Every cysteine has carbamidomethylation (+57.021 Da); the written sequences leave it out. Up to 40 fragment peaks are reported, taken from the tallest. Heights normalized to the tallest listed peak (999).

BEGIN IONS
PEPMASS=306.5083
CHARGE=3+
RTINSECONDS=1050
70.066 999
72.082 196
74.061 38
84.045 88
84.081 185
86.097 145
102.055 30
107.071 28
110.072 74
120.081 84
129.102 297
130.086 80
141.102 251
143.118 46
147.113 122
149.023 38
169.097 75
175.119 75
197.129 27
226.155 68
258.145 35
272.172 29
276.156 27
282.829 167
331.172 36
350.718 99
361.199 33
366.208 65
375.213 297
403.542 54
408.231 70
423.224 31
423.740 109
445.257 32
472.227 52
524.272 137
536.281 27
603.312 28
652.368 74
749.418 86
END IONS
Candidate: APPKTFEK 99%
Modified residues: none
Chemical formula: C43H68N10O12
Calculated mass: 916.5018 Da
Matched intensity: 76%
Cleavages seen: 7 of 7
Source protein: DNA topoisomerase 1 (TOP1, P11387)
Position in protein: 635-642
Measured neutral mass: 916.503 Da
Order taken from the database: none
Annotated peaks: y1 at 147.113 | y1(2+) at 74.061 | y2 at 276.156 | y3 at 423.224 | y4 at 524.272 | y5 at 652.368 | y6 at 749.418 | y6(2+) at 375.213 | y7(2+) at 423.740 | y7(3+) at 282.829 | b2 at 169.097 | y1-18 at 129.102 | y1-17 at 130.086 | y2-18 at 258.145 | y6-18(2+) at 366.208 | a2 at 141.102 | internal PK at 226.155 | internal PKTFE at 603.312 | immonium P at 70.066 | immonium E-18 at 84.045 | immonium K-17 at 84.081 | immonium E at 102.055 | immonium F at 120.081

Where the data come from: Organism(s): Homo sapiens. Sample details: strain: HEK293T; material: cells. Digestion enzyme: trypsin. Ion dissociation was performed by HCD.